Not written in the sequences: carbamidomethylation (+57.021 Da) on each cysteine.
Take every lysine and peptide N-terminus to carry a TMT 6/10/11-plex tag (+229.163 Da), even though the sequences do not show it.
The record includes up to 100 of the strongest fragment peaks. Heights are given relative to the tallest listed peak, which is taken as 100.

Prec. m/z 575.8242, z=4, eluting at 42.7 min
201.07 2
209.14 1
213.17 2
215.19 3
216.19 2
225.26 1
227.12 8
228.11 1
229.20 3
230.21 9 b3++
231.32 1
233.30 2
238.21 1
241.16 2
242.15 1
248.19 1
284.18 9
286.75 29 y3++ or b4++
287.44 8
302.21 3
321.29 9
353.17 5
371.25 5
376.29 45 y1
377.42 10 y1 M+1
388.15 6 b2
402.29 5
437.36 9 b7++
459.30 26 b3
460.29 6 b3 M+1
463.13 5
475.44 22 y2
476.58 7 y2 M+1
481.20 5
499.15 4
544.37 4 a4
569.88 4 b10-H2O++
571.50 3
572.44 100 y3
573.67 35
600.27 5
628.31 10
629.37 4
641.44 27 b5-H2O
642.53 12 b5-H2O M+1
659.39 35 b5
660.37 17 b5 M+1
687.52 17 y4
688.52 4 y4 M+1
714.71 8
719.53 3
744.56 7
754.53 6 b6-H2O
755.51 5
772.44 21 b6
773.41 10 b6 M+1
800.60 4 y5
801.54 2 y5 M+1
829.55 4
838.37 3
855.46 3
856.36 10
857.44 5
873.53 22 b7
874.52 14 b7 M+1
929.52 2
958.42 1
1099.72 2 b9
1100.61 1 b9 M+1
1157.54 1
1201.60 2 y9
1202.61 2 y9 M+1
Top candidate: TGAISLTPEGSQELDPVK (0.99)
Modifications: only the fixed ones
Formula: C95[13C]8H172N22[15N]2O34
Precursor mass error: +0.0 ppm
Matched intensity: 71%
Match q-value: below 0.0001
Source protein: Cadherin-17 (Cdh17, Q9R100)
Organism: Mus musculus
Observed mass: 2299.268 Da

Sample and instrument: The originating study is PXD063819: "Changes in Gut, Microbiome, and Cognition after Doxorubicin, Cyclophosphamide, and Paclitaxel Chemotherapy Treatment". The sample analysed here came from Mus musculus. The peptides come from proteins digested with trypsin. Mass spectrometer: Orbitrap Eclipse. Fragment masses are of low resolution, good to about 0.5 m/z.